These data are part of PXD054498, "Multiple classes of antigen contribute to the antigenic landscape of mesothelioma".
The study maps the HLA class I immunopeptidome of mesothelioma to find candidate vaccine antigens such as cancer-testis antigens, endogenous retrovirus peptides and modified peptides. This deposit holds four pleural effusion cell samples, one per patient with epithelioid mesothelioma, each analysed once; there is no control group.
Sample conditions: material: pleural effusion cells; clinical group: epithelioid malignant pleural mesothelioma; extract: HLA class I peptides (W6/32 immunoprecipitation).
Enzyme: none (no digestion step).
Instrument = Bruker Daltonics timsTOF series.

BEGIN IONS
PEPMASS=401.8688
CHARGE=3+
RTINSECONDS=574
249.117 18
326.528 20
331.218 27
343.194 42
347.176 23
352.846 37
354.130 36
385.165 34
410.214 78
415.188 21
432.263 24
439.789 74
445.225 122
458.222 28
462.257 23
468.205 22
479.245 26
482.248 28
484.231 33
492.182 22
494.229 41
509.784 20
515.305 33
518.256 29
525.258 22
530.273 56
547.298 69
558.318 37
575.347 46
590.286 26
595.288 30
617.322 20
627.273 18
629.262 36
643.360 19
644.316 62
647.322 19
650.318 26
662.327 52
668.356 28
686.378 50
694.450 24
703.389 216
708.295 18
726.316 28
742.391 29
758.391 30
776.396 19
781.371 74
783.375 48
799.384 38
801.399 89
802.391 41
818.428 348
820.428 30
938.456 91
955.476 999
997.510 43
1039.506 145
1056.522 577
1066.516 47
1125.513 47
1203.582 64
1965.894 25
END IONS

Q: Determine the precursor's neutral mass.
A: 1202.585 Da, the result of (m/z minus 1.00728) times 3.

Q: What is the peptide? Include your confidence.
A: FTHDQIMRR 0.99

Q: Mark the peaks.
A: 331.22: y2; 462.26: y3; 575.35: y4; 703.39: y5; 818.43: y6; 955.48: y7; 1056.52: y8; 352.85: y8³⁺; 249.12: b2; 629.26: b5; 445.23: y3-NH3; 558.32: y4-NH3; 686.38: y5-NH3; 801.40: y6-NH3; 938.46: y7-NH3; 1039.51: y8-NH3; 1203.58: parent; 494.23: internal HDQI; 802.39: y6-NH3 isotope